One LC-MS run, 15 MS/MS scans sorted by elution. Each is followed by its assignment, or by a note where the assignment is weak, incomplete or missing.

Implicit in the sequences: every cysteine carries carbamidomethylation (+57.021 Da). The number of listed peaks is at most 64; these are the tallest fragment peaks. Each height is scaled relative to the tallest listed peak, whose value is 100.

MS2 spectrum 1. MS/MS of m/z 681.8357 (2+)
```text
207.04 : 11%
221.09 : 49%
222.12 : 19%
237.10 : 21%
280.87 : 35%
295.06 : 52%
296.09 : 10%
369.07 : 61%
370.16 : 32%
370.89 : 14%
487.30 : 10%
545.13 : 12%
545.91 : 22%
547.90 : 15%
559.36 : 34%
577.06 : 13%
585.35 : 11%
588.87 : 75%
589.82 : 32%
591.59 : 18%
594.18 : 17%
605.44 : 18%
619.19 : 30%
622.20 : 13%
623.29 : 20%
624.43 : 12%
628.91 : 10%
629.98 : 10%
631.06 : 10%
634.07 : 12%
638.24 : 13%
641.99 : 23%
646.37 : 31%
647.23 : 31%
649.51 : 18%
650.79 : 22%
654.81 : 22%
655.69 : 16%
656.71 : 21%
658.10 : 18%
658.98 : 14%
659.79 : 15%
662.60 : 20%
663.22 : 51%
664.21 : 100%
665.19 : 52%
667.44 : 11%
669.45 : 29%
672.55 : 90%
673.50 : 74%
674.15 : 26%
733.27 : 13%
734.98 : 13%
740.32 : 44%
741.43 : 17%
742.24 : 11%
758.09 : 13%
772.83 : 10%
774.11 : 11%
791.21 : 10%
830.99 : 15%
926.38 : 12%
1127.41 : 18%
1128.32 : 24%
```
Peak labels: none made
Candidates: not identified

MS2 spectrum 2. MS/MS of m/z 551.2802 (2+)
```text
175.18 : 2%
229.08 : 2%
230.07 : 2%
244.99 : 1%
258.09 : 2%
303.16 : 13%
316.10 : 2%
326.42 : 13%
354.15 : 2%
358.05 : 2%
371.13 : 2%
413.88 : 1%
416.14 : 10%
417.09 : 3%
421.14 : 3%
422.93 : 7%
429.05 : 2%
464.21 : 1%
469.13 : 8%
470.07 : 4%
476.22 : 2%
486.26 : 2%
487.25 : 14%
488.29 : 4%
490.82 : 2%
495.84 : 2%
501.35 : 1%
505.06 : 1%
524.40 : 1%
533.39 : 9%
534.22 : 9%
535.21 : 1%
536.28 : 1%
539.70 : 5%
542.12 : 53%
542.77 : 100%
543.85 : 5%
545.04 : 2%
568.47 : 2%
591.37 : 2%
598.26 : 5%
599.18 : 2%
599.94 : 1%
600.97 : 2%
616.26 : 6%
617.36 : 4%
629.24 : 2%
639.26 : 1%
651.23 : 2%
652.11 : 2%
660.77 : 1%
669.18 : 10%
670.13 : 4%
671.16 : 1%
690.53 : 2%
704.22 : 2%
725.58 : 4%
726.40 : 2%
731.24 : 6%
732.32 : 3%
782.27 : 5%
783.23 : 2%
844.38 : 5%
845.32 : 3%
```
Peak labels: 175.18 -> y1, 258.09 -> b2, 303.16 -> y2, 354.15 -> b3-NH3, 416.14 -> y3, 417.09 -> y3 iso1, 469.13 -> b4-NH3, 487.25 -> y4, 488.29 -> y4 iso1, 542.12 -> parent-H2O++, 616.26 -> y5, 669.18 -> b6-NH3, 670.13 -> b6-NH3 iso1, 731.24 -> y6, 732.32 -> y6 iso1, 782.27 -> b7-NH3, 783.23 -> b7-NH3 iso1, 844.38 -> y7, 845.32 -> y7 iso1
Candidates:
#1 QELDEALQR | 70%
#2 QEIDEALQR | 25%
I/L variants: identical fragment masses.

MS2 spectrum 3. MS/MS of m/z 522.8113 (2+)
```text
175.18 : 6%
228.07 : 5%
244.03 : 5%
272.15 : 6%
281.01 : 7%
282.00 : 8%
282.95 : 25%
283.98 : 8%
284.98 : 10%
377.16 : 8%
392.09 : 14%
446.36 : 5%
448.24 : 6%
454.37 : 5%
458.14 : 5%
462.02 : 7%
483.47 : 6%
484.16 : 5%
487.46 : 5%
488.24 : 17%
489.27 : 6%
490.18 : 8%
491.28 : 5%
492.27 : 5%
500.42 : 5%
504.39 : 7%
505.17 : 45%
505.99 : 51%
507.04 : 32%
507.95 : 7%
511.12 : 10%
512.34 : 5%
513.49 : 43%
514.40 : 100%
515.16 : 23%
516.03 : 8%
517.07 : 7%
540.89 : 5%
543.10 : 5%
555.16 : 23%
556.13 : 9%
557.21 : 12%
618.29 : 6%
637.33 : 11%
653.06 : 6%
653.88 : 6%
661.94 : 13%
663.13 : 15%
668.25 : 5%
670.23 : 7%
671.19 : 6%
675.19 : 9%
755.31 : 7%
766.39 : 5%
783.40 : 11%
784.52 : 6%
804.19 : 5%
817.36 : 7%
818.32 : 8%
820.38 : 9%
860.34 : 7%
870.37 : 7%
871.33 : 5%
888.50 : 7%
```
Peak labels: none made
Candidates: unknown

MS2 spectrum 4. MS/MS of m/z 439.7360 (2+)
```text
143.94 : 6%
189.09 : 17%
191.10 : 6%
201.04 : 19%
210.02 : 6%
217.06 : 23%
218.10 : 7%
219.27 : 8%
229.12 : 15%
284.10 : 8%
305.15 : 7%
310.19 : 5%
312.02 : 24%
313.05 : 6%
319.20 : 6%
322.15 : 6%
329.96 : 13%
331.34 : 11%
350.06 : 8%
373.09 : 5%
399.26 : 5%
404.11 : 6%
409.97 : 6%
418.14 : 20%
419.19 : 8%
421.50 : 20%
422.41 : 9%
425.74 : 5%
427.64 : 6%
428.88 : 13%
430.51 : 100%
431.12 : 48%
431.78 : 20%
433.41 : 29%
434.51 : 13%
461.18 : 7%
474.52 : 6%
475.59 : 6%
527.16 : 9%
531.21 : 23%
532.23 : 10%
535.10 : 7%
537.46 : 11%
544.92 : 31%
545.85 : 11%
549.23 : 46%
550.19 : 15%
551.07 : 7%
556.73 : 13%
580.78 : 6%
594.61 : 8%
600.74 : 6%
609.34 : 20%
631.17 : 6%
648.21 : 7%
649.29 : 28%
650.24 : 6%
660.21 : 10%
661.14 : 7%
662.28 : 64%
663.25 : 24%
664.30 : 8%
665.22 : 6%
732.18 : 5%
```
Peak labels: 189.09 -> a2, 217.06 -> b2, 312.02 -> b3-H2O, 329.96 -> b3, 331.34 -> y3, 418.14 -> y4, 430.51 -> parent-H2O++, 461.18 -> b4, 549.23 -> y5, 550.19 -> y5 iso1, 662.28 -> y6, 663.25 -> y6 iso1, 732.18 -> b7
Candidates:
#1 DTLMSIAK | 85%
Modified residues: none
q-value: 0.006
Order not fixed by the main ion series: D1-T2, I6-A7

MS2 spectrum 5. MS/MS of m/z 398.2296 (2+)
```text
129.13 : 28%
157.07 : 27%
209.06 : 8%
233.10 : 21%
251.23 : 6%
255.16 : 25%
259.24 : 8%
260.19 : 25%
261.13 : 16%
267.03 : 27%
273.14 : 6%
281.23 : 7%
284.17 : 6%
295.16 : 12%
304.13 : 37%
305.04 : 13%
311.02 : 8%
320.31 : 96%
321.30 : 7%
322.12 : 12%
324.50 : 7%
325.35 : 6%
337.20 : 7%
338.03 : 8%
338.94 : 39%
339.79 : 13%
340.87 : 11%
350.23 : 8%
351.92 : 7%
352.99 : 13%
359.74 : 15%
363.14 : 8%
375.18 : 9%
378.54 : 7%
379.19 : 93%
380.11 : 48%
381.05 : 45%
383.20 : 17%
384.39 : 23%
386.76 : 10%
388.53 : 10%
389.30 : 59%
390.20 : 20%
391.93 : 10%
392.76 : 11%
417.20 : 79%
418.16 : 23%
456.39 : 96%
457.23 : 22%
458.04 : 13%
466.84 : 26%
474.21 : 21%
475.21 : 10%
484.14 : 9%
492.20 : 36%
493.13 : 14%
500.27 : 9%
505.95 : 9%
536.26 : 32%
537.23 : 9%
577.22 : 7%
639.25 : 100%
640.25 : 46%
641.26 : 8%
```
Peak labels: 129.13 -> a2, 157.07 -> b2, 304.13 -> b3, 320.31 -> y5++, 322.12 -> y2, 379.19 -> y3, 389.30 -> parent-H2O++, 417.20 -> b4, 418.16 -> b4 iso1, 474.21 -> b5, 492.20 -> y4, 493.13 -> y4 iso1, 639.25 -> y5, 640.25 -> y5 iso1
Candidates:
#1 GVFLGFR | 55%

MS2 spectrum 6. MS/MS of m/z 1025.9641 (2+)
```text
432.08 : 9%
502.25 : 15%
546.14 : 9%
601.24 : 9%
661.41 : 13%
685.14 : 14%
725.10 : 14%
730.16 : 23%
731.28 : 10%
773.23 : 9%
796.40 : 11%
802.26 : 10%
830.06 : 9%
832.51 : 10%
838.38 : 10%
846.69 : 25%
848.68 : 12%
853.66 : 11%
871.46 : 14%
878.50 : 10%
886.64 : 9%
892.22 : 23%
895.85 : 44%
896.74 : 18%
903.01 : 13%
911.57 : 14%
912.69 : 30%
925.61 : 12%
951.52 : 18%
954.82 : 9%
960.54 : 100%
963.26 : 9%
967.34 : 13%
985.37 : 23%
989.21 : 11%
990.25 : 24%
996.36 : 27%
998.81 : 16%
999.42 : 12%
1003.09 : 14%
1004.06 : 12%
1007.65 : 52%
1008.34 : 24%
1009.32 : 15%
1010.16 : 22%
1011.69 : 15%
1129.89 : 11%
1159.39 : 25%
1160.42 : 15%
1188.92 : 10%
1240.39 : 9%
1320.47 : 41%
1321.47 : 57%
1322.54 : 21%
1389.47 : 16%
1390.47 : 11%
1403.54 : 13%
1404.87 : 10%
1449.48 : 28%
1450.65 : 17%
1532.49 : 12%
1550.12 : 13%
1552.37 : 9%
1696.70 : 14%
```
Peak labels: 892.22 -> y7, 895.85 -> b15++, 960.54 -> b16++, 989.21 -> y8-H2O, 1007.65 -> y8, 1159.39 -> b10, 1160.42 -> b10 iso1, 1389.47 -> y11, 1390.47 -> y11 iso1, 1403.54 -> b12, 1532.49 -> b13, 1552.37 -> y12
Candidates:
#1 VQVGDYPERDPFEEEEI | 85%
Modified residues: none
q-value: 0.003
Order not fixed by the main ion series: V1-D5, P7-R9, P11-F12

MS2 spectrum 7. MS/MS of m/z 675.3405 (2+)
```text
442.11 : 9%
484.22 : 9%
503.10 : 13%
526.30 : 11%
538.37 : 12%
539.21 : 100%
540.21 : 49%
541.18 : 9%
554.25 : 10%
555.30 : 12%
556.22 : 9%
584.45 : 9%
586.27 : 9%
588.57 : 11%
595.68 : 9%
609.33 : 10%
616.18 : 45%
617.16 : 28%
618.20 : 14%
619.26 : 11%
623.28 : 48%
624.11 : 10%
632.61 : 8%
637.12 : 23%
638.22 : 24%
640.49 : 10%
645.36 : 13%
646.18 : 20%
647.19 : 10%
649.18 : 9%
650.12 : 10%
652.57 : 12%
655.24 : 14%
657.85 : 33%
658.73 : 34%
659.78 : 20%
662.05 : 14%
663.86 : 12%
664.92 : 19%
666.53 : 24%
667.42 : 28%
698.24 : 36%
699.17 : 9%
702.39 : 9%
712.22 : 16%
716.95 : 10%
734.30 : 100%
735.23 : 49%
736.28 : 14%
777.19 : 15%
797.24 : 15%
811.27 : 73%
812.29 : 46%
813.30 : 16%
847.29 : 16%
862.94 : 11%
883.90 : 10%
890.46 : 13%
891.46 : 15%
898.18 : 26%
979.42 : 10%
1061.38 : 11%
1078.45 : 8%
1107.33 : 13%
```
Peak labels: 503.10 -> b4, 554.25 -> y9++, 616.18 -> b5, 637.12 -> y5, 734.30 -> y6, 735.23 -> y6 iso1, 847.29 -> y7, 1107.33 -> y9
Candidates:
#1 LEEMIPVFESR | 55%

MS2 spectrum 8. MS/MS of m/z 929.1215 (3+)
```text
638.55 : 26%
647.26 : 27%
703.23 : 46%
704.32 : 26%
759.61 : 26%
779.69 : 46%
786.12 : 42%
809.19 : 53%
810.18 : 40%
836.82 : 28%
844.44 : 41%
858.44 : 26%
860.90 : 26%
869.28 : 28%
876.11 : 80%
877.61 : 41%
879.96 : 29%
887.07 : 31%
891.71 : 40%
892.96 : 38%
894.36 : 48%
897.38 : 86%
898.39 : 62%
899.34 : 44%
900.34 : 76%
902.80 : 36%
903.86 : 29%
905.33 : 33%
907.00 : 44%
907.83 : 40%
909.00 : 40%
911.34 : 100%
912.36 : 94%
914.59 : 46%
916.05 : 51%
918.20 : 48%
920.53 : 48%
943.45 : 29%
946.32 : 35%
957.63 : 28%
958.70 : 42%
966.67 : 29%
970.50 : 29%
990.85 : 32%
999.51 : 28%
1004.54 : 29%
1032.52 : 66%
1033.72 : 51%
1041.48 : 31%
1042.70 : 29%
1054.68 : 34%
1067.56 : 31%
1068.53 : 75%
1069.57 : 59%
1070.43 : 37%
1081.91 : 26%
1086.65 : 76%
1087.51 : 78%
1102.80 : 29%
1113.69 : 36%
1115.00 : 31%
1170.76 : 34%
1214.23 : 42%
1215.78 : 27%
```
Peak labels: none made
Candidates: unknown

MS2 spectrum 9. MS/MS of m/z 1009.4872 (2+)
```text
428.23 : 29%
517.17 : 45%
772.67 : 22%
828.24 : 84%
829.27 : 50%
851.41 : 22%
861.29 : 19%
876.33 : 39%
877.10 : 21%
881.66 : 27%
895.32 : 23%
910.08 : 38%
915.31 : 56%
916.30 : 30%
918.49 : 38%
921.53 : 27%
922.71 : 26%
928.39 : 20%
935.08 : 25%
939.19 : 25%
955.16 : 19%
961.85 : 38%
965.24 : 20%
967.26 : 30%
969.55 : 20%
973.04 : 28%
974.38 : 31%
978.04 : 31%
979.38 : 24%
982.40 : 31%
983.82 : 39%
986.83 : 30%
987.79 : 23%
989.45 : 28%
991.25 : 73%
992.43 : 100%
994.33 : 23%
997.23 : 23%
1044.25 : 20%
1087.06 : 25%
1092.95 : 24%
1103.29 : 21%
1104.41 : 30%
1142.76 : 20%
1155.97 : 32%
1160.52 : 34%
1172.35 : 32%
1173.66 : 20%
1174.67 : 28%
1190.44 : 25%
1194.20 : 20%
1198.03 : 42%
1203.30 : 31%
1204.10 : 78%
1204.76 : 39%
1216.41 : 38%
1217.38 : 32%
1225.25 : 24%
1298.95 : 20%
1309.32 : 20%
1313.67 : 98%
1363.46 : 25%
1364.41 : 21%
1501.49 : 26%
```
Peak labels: 517.17 -> y5, 828.24 -> y8, 829.27 -> y8 iso1, 861.29 -> y16++, 915.31 -> y9, 916.30 -> y9 iso1, 974.38 -> b9, 1044.25 -> y10, 1103.29 -> b10, 1190.44 -> b11, 1216.41 -> y12, 1217.38 -> y12 iso1, 1363.46 -> y13, 1364.41 -> y13 iso1, 1501.49 -> b14
Candidates:
#1 LALLDEFGDESPDVGLGDR | 90%
Modified residues: none
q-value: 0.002
Order not fixed by the main ion series: L1-L3, L4-E6, G8-D9, P12-V14, G15-R19

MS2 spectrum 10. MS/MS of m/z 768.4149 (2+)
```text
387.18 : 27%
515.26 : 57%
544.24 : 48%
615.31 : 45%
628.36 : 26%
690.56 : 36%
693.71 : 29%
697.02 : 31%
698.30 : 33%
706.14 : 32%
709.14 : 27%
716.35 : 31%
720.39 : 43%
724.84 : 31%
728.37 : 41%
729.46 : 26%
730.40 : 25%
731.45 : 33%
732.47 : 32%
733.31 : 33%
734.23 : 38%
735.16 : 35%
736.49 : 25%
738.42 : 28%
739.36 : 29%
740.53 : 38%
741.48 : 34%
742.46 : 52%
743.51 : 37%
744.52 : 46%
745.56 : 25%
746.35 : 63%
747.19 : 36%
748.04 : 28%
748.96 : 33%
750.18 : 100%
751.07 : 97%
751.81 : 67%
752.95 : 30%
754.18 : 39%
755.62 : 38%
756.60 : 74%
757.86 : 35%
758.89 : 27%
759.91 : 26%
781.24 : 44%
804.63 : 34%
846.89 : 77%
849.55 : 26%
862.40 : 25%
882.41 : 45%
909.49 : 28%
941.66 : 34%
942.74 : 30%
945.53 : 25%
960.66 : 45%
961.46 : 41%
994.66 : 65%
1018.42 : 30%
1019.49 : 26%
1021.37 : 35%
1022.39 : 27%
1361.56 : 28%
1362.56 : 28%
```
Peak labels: 387.18 -> y3, 515.26 -> y4, 628.36 -> y5, 1018.42 -> y8, 1021.37 -> b9, 1022.39 -> b9 iso1, 1361.56 -> b12, 1362.56 -> b12 iso1
Candidates:
#1 AFEAVDQFLQIVR | 60%

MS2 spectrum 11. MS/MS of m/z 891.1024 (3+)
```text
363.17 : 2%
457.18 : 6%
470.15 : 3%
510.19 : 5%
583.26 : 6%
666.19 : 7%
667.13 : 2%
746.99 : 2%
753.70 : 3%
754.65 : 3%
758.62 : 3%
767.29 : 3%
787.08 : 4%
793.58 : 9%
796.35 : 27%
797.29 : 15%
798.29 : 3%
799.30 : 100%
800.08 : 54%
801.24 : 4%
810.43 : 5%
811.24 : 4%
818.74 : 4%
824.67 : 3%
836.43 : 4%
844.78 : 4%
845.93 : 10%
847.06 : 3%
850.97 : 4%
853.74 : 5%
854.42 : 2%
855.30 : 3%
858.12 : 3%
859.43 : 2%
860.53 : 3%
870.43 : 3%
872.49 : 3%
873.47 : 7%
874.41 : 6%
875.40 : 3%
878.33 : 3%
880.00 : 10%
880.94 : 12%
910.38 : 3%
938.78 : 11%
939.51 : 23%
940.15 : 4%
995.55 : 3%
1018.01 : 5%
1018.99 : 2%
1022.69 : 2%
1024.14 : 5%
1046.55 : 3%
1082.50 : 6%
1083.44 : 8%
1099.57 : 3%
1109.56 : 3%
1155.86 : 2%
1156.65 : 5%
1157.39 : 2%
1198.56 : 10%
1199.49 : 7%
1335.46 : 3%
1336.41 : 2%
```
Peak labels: none made
Candidates: none found

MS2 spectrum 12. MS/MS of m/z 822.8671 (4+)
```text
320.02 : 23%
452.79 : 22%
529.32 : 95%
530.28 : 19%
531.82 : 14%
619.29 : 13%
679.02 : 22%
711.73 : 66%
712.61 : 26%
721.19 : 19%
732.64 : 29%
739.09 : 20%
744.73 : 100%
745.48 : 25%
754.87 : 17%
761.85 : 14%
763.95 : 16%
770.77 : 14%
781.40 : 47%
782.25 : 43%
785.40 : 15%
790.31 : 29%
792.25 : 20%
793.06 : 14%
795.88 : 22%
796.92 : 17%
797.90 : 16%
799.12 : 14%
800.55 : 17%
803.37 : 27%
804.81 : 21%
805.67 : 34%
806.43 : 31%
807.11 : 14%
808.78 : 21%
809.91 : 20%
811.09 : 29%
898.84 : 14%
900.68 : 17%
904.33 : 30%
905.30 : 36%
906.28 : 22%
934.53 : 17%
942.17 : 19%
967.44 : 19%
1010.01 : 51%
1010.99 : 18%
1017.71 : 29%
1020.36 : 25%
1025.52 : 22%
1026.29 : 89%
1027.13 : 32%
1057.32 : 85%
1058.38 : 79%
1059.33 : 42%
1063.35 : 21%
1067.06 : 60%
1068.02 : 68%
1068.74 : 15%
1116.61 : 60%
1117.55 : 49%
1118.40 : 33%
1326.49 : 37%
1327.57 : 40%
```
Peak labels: none made
Candidates: not identified

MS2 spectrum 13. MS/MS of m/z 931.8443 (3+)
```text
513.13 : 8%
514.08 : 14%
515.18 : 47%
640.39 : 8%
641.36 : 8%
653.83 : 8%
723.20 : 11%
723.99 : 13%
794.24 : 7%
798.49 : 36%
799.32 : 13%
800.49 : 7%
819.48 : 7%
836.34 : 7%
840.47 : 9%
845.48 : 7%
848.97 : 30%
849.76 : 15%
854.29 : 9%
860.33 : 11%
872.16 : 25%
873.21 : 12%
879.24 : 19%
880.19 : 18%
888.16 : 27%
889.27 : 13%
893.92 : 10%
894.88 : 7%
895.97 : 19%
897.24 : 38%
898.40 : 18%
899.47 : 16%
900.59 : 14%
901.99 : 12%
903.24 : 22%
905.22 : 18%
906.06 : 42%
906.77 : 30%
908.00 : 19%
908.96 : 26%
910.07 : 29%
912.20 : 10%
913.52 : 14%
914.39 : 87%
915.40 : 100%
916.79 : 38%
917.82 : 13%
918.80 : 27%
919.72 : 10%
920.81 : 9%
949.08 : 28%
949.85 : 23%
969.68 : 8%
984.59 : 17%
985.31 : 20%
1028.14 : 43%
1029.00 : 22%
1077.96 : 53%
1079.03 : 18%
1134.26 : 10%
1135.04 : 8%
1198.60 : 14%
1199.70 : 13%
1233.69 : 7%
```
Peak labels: 640.39 -> b6, 798.49 -> y15++, 848.97 -> y16++ or b17++, 949.08 -> y18++, 984.59 -> b10 or y19++, 1028.14 -> y20++, 1077.96 -> y21++, 1134.26 -> y22++, 1198.60 -> b12, 1199.70 -> b12 iso1, 1233.69 -> y24++
Candidates:
#1 DVIAQIVSASITGDIVLAAAYAHELPR | 90%
Modified residues: none
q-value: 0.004
Order not fixed by the main ion series: D1-I3, A4-Q5, S8-A9, S10-T12, G13-R27

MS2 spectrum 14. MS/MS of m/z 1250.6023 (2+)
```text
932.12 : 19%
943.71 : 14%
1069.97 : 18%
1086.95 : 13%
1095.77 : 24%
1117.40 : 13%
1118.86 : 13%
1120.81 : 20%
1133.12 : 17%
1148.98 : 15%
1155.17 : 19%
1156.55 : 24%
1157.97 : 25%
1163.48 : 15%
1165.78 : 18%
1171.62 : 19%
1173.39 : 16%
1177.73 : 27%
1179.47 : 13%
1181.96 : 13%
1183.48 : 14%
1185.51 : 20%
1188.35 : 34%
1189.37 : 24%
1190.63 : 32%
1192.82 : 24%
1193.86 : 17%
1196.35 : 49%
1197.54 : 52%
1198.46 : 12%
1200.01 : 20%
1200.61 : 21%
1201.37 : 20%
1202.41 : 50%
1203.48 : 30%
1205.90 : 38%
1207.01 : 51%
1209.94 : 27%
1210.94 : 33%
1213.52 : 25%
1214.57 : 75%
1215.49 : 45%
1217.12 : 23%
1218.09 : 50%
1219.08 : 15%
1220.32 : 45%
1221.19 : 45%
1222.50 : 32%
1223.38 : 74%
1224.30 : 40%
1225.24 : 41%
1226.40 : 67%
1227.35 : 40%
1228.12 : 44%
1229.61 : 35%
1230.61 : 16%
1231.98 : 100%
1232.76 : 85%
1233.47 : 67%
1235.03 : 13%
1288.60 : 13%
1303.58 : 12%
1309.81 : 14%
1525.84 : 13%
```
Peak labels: none made
Candidates: no confident match

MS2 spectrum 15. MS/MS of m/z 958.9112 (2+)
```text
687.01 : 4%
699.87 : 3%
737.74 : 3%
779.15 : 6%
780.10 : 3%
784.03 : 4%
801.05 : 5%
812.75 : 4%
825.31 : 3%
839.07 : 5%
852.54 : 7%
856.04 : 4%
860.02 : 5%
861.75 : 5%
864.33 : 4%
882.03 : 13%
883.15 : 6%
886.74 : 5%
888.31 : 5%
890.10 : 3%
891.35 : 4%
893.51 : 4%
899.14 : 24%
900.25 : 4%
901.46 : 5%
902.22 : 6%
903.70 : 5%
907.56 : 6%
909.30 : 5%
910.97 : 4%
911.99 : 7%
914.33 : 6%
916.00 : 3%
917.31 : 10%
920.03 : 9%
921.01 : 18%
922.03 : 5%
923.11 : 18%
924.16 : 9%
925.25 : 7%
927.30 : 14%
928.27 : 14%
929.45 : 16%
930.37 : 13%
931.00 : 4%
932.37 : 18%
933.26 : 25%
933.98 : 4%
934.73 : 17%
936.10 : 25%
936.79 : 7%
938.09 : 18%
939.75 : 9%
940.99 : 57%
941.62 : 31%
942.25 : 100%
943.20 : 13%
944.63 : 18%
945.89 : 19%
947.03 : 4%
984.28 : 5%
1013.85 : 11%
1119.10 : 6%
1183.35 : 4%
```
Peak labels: none made
Candidates: no reliable match

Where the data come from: The peptides result from digestion with trypsin. The fragments were produced by CID. Fragment masses are of low resolution, good to about 0.5 m/z.